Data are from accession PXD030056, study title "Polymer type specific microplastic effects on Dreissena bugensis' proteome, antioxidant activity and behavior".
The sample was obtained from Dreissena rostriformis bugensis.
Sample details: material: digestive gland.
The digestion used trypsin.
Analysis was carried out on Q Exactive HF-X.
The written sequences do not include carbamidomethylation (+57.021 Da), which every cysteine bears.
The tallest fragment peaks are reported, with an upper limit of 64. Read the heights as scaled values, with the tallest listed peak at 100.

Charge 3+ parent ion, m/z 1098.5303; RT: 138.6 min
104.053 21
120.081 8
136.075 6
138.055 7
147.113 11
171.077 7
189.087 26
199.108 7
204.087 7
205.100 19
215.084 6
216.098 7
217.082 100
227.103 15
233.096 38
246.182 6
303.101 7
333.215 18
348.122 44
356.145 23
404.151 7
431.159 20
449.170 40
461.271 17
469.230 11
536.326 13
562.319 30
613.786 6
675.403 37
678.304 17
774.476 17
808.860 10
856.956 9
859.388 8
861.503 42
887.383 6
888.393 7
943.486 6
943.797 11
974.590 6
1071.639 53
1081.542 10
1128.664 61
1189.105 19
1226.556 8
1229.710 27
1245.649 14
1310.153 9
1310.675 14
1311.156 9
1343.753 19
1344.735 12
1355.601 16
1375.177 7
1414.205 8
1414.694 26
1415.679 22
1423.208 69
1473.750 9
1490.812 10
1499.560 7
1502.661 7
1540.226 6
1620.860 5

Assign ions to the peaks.
147.113 (y1 +K), 246.182 (y2 +V), 333.215 (y3 +S), 461.271 (y4 +Q), 562.319 (y5 +T), 675.403 (y6 +L), 774.476 (y7 +V), 861.503 (y8 +S), 974.590 (y9 +L), 1071.639 (y10 +P), 536.326 (y10^2), 1128.664 (y11 +G), 1229.710 (y12 +T), 1343.753 (y13 +N), 1490.812 (y14 +F), 1189.105 (y21^2), 1245.649 (y22^2 +L), 1310.153 (y23^2 +E), 1423.208 (y25^2 +PE), 1473.750 (y26^2 +T), 217.082 (b2 +SE), 348.122 (b3 +M), 449.170 (b4 +T), 1414.205 (y25-H2O^2), 1414.694 (y25-NH3^2), 431.159 (b4-H2O), 189.087 (a2), 199.108 (int TP), 205.100 (int MT-CO), 215.084 (int MT-H2O), 216.098 (int SQ), 227.103 (int PE), 233.096 (int MT), 356.145 (int PEE), 469.230 (int PEEL), 104.053 (imm. M), 120.081 (imm. F)

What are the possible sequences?
SEMTPEELSQREQEEFNTGPLSVLTQSVK
Confidence in the match: very high, 99%